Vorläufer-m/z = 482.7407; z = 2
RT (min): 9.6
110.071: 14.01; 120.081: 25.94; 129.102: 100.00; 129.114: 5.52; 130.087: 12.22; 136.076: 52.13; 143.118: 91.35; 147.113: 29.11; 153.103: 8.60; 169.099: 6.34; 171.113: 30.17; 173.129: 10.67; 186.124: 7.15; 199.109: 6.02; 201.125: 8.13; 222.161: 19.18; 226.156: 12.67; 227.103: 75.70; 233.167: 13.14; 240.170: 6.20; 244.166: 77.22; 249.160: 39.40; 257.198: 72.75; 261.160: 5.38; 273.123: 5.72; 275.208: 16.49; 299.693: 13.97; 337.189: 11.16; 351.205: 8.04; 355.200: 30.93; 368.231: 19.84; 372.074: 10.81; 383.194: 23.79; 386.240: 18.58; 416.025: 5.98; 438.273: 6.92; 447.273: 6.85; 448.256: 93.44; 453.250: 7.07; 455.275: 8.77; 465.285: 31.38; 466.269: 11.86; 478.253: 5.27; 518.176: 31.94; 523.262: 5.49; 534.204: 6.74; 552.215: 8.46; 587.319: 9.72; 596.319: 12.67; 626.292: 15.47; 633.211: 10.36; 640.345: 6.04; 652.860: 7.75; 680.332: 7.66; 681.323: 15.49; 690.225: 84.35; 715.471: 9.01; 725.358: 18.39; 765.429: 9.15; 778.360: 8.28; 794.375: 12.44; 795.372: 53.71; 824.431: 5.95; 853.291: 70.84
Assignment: AVNGTYDPK [0.98]
Modified residues: none; Formula: C42H65N11O15; Calculated monoisotopic mass: 963.4662 Da; Backbone bonds with an ion: 4 of 8; Organism: Methanococcus maripaludis; Neutral mass: 963.467 Da
Fragment ions:
ion	m/z
y1 +K	147.113
y2 +P	244.166
y6	680.332
y7 +N	794.375
b2 +AV	171.113
y1-H2O	129.102
y1-NH3	130.087
y2-H2O	226.156
b2-H2O	153.103
a2	143.118
immonium Y	136.076

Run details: The study's record names Nitratidesulfovibrio vulgaris str. Hildenborough and Methanococcus maripaludis S2. Sample conditions: treatment: monoculture; material: whole cells; medium: CCMA medium, anaerobic, 37 °C; time: stationary phase. The proteins had been digested by trypsin. Setup: Orbitrap Exploris 480, HCD.